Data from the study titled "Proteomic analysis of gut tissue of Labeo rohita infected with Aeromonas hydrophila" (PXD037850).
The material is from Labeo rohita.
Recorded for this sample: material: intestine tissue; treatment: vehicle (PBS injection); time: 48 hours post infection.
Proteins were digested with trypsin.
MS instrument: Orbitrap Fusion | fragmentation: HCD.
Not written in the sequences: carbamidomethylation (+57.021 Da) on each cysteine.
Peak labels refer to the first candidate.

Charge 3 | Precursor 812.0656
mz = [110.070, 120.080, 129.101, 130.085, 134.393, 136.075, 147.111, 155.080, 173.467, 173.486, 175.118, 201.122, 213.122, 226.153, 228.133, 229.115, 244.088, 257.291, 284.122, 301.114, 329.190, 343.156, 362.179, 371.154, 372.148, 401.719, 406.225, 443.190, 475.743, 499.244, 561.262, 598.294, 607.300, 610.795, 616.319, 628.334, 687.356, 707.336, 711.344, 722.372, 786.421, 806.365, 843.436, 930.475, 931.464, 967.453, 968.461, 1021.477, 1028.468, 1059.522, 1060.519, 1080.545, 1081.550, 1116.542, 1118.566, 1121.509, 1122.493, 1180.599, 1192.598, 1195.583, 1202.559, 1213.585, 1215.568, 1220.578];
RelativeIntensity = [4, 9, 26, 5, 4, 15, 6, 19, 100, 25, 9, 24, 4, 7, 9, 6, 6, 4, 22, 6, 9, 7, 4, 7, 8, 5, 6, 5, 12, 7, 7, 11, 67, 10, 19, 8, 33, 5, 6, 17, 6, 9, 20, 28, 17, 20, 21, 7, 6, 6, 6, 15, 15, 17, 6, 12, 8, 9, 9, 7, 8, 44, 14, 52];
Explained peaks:
y1 175.118
y3 329.190
y6 616.319
y7 687.356
y8 786.421
y9 843.436
y10 930.475
y11 1059.522
y12 1116.542
y13 1213.585
y13^2+ 607.300
y24^2+ 1080.545
b11 967.453
b13 1121.509
b13^2+ 561.262
b14 1220.578
b14^2+ 610.795
y13-H2O 1195.583
y13-H2O^2+ 598.294
b14-H2O 1202.559
int GP 155.080
int PK 226.153
int GVA 228.133
int GEP 284.122
int DTGP 371.154
b11 isotope 968.461
y11 isotope 1060.519
Candidates, best first: {"GDTGPAGPKGEPGVPGESGVAGVMGPR at M+1": "high"}
Modifications: none
Chemical formula: C102H165N31O36S
Monoisotopic mass: 2432.1754 Da
Explained intensity: 53%
Cleavages seen: 13 of 26
Order taken from the database: G1-T3, G4-E11, P12-G13, G22-M24, G25-P26